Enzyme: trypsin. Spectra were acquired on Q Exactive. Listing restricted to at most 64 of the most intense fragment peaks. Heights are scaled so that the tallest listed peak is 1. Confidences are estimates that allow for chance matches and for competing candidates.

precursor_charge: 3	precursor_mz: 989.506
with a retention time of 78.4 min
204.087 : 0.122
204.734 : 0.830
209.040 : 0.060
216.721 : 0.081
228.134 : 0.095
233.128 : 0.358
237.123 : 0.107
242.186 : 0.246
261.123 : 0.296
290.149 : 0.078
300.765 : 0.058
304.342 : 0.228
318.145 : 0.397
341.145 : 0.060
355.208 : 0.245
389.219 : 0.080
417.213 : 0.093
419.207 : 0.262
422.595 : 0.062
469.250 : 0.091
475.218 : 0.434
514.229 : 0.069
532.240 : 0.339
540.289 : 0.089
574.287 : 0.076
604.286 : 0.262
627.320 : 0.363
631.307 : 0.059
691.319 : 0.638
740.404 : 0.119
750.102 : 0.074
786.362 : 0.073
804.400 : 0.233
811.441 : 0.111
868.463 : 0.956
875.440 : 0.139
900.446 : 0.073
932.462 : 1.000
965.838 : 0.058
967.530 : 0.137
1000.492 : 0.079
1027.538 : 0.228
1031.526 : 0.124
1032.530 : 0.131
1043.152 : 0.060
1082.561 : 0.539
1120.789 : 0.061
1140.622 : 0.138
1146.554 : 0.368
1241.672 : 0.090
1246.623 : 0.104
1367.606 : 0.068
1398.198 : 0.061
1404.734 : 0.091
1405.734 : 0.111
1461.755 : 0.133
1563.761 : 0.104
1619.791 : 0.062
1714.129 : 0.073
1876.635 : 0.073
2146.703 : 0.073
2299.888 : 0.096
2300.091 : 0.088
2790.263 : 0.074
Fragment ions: 419.207 y3+ +PM[Oxidation]R | 604.286 y5+ +AN | 691.319 y6+ +S | 804.400 y7+ +L | 875.440 y8+ +A | 932.462 y9+ +G | 1031.526 y10+ +V | 1146.554 y11+ +D | 242.186 b2+ +LK | 1027.538 b10+ | 1140.622 b11+ +I | 1241.672 b12+ +T | 1404.734 b13+ +Y | 1461.755 b14+ +G | 355.208 y3-CH4SO+ | 469.250 y4-CH4SO+ | 540.289 y5-CH4SO+ | 627.320 y6-CH4SO+ | 740.404 y7-CH4SO+ | 811.441 y8-CH4SO+ | 868.463 y9-CH4SO+ | 967.530 y10-CH4SO+ | 1082.561 y11-CH4SO+ | 228.134 internal-VGA | 318.145 internal-YGP | 417.213 internal-GPYV | 475.218 internal-PYVD | 574.287 internal-PYVDV | 631.307 internal-PYVDVG | 1032.530 y10+ iso1 | 1405.734 b13+ iso1
Shortlist: {"LKPTSLSDNAITYGPYVDVGALSANPM[Oxidation]R": 0.99}
Monoisotopic mass: 2965.4855 Da
Cleavages seen: 14 of 27
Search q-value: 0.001
Neutral mass: 2965.496 Da
Order not fixed by the main ion series: L1-K2, P3-A10, P15-V17, A24-N25, P26-R28